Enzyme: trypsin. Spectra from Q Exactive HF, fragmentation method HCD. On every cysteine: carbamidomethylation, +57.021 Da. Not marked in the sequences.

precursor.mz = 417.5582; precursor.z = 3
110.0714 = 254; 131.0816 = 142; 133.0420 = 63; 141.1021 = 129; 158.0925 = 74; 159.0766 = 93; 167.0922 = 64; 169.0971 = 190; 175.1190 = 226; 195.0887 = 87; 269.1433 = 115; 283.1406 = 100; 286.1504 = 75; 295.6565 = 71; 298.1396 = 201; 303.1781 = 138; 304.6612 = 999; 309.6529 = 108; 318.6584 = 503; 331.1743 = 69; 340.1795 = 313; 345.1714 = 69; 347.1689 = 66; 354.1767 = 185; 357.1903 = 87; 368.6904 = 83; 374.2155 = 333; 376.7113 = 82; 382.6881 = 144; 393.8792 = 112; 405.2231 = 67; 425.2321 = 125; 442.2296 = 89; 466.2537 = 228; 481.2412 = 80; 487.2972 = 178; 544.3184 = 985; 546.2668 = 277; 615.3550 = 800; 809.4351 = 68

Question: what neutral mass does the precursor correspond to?
1249.653 Da, obtained as 3 × (m/z − 1.00728).

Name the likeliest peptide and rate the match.
RKATDAAYQAR
Estimated probability: 98%

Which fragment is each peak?
y(5)²⁺ 304.6612
y(3) 374.2155
y(6)²⁺ 340.1795
y(1) 175.1190
y(4)²⁺ 269.1433
y(3)-NH3 357.1903
y(1)-NH3 158.0925

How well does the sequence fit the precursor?
Referenced to the computed m/z of 417.5582, the error is 0.0 ppm.

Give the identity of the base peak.
m/z 304.6612 represents y(5)²⁺, namely the last 5 residues (AYQAR), charge 2+.